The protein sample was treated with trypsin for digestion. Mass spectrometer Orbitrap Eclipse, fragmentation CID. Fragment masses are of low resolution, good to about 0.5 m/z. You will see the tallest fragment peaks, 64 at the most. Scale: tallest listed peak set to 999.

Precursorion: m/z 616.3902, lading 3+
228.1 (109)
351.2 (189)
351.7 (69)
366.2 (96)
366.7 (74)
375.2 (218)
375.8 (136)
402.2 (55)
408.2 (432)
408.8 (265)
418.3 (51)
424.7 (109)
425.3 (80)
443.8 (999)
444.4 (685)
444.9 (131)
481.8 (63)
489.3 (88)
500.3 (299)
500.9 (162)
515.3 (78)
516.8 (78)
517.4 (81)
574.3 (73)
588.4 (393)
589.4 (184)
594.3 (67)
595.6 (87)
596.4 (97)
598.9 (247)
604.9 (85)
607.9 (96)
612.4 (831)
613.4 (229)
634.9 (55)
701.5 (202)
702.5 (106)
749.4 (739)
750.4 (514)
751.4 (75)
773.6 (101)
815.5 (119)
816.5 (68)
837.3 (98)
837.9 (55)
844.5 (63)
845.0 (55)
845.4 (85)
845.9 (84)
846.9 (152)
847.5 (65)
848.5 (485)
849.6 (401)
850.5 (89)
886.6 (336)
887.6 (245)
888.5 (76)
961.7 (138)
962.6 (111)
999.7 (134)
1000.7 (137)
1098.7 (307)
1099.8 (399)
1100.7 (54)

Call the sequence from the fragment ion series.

Neutral precursor mass: 1846.149 Da, from m/z 616.3902 at charge 3+.

The y series goes from the C-terminus, and its starting value is water plus a proton (19.018):
y 402.2: +383.2 = a gap (residues unknown)
y 515.3: +113.1 = L/I
y 612.4: +97.1 = P
y 749.4: +137.0 = H
y 848.5: +99.1 = V
y 961.7: +113.2 = L/I
MH+ exceeds the last y ion by 885.5, corresponding to a gap (residues unknown)

In the b series, reading runs from the N-terminus and begins at a proton (1.007):
b1 418.3: +417.3 = L/I with the terminal +304.21
b2 489.3: +71.0 = A
b3 588.4: +99.1 = V
b4 701.5: +113.1 = L/I
b5 815.5: +114.0 = N
b6 886.6: +71.1 = A
b7 999.7: +113.1 = L/I
b8 1098.7: +99.0 = V

Putting the steps together: (tmtpro)-LAVLNALVHPL[gap 383.2]. This is not a full sequence. Read L as L or I.

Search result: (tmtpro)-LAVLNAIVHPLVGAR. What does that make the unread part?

VGAR accounts for the 383.2 gap (calc. 383.228).
Its calculated mass is 1846.148 Da, and the precursor gives 1846.149.

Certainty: 99%
Annotated peaks: 402.2 y4, 515.3 y5, 612.4 y6, 749.4 y7, 375.2 y7²⁺, 848.5 y8, 424.7 y8²⁺, 961.7 y9, 481.8 y9²⁺, 516.8 y10²⁺, 418.3 b1, 489.3 b2, 588.4 b3, 701.5 b4, 815.5 b5, 408.2 b5²⁺, 886.6 b6, 443.8 b6²⁺, 999.7 b7, 500.3 b7²⁺, 1098.7 b8, 837.3 b14²⁺, 228.1 y2-H2O, 594.3 y6-H2O, 589.4 b3 isotope, 613.4 y6 isotope, 702.5 b4 isotope, 816.5 b5 isotope, 887.6 b6 isotope